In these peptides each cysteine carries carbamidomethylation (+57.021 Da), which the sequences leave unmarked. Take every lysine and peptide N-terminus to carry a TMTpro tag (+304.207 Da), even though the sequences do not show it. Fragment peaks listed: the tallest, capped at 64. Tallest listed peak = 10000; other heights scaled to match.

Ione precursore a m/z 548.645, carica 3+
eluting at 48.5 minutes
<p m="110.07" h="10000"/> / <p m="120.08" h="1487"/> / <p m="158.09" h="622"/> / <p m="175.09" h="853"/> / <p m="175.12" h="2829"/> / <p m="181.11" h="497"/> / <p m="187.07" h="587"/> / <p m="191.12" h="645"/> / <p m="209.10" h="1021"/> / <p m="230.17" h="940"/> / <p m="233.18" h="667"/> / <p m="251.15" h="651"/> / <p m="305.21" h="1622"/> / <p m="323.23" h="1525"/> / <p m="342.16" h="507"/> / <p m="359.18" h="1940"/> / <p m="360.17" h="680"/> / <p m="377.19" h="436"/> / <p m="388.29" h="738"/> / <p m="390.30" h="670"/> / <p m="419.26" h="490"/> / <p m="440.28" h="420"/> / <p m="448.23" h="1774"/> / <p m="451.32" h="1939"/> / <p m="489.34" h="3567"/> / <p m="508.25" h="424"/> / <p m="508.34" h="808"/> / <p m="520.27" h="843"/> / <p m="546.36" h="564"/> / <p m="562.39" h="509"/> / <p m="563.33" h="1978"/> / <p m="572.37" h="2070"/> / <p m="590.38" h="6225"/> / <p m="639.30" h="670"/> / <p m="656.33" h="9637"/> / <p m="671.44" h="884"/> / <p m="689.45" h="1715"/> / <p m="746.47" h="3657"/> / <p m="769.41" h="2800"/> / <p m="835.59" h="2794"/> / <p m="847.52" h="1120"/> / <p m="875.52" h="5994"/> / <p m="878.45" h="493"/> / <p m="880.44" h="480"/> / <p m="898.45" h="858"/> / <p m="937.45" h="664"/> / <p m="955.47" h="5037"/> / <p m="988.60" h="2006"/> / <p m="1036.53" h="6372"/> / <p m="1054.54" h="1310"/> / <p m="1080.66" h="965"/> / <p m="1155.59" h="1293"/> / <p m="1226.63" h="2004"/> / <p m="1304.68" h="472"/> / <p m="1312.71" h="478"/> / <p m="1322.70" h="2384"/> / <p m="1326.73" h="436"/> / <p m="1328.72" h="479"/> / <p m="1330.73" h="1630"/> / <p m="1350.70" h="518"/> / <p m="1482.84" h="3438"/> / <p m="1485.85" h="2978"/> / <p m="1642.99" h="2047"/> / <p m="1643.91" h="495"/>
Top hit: LATVGELHAAW[+15.9949]R - 90%
Modifications: oxidation on W11 | Theoretical neutral mass: 1642.9116 Da | Intensity explained: 72% | Cleavages seen: 11 of 11 | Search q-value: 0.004 | From protein: Versican core protein (Fragments) (Vcan, Q9ERB4) | Species: Rattus norvegicus
Peak assignments:
| m/z | ion |
|---|---|
| 110.07 | imm H |
| 656.33 | y5 |
| 1036.53 | y9-H2O |
| 590.38 | b3 |
| 875.52 | b6 |
| 955.47 | y8 |
| 746.47 | b5 |
| 489.34 | b2 |
| 175.12 | y1 |
| 769.41 | y6 |
| 572.37 | b3-H2O |
| 988.60 | b7 |
| 1226.63 | y11 |
| 563.33 | b8++ |
| 359.18 | y2-H2O |
| 448.23 | y3 |
| 689.45 | b4 |
| 305.21 | intact tag |
| 1054.54 | y9 |
| 1155.59 | y10 |
| 847.52 | a6 |
| 209.10 | int. HA |
| 671.44 | b4-H2O |
| 898.45 | y7 |
| 360.17 | y2-NH3 |
| 390.30 | a1 |
| 639.30 | y5-NH3 |
| 251.15 | int. LH |
| 158.09 | y1-NH3 |
| 187.07 | int. GE |
| 562.39 | a3 |
| 181.11 | int. HA-CO |
| 1643.91 | precursor |
| 880.44 | y7-H2O |
| 377.19 | y2 |

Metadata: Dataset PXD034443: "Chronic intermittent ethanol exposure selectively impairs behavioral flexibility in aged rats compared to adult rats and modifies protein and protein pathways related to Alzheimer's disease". Taxonomy: Rattus norvegicus. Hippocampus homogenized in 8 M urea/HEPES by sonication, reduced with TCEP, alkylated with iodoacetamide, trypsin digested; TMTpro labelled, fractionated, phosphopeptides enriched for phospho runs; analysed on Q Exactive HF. Conditions of this sample: material: hippocampus; time: aged (70 weeks old at start); tmt mix: ethanol gavage and water gavage rats; fraction: 6. Protein cleavage by trypsin. The experiment used Q Exactive HF as its mass spectrometer.